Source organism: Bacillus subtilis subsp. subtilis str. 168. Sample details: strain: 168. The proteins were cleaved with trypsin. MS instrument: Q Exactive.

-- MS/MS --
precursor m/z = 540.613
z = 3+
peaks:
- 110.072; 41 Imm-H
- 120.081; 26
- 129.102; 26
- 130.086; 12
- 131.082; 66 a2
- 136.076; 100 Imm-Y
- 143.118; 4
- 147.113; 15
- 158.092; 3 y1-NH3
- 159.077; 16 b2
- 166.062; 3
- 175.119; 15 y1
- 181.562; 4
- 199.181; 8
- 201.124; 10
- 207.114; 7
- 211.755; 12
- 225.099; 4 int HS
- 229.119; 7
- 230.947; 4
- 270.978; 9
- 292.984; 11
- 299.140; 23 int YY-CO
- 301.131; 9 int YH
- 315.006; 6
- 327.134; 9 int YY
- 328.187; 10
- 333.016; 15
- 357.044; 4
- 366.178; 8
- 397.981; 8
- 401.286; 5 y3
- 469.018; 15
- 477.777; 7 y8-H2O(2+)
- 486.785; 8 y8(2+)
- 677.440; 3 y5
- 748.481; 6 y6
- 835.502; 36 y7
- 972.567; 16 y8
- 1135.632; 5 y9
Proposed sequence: SAYYYHSAYLLIR (secure)
Mods: none; Monoisotopic mass: 1618.8144 Da; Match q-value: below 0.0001; Protein match: Regulatory protein RapG (rapG, O32294); Protein positions: 244-256; Observed mass: 1618.817 Da; Order taken from the database: S1-A2, Y9-L10